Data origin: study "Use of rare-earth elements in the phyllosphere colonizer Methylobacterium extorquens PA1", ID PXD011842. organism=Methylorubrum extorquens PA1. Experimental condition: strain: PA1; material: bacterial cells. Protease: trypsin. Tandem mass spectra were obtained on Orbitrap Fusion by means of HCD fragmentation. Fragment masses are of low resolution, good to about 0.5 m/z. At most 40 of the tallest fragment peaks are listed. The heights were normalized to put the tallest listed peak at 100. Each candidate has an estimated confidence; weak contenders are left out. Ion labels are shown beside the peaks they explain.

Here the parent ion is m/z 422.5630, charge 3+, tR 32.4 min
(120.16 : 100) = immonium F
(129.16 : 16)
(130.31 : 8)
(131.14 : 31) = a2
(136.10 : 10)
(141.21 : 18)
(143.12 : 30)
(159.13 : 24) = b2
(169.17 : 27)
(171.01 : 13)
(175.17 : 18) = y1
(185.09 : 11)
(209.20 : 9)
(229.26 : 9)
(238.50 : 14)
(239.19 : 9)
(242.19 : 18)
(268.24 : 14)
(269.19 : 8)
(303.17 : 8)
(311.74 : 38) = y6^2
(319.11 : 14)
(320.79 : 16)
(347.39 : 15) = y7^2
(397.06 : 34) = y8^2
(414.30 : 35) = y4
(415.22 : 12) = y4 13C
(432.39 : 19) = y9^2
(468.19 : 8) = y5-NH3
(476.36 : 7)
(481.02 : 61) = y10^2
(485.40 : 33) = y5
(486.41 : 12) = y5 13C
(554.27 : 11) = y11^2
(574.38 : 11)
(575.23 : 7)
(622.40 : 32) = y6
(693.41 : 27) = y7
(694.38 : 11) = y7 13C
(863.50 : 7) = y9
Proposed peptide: SAFPAVAHAPAAR
Probability: 99%
Modifications: none
Formula: C57H88N18O15
Theoretical neutral mass: 1264.6677 Da
Precursor mass error: -0.4 ppm
Bonds covered: 9 of 12
From protein: Protein-glutamate methylesterase/protein-glutamine glutaminase (cheB, A0AAX3WMK4)